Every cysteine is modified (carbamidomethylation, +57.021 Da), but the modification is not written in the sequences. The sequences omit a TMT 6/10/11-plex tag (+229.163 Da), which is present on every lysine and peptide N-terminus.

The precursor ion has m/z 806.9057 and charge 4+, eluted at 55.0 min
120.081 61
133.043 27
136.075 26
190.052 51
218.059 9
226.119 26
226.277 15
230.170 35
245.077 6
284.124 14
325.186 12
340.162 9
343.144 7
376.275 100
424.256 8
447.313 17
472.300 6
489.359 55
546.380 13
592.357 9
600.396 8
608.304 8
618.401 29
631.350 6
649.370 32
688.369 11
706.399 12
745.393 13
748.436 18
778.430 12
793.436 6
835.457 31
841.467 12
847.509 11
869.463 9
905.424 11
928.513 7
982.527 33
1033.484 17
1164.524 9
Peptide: EISEGCQMCLSFVPGEPQVVVGTDK - strong, 90%
Modifications: only the fixed ones | Error: -1.0 ppm | Intensity explained: 55% | Protein: Chromosome-associated kinesin KIF4A (KIF4A, O95239) | Species: Homo sapiens | Precursor neutral mass: 3223.594 Da
Assigned peaks:
120.08  Imm-F
133.04  Imm-C(cam)
218.06  int GC
226.12  int PQ
230.17  cleaved tag
284.12  int PGE
325.19  y4^2+
376.28  y1
424.26  y6^2+
472.30  b2
592.36  y3
608.30  int PGEPQV
631.35  y4-H2O
649.37  y4
688.37  b4
745.39  b5
748.44  y5
847.51  y6
905.42  b6
1033.48  b7
1164.52  b8

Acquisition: The analysed material came from Homo sapiens. Protease for the digest: trypsin. Note that the data were acquired on Orbitrap Fusion with HCD fragmentation.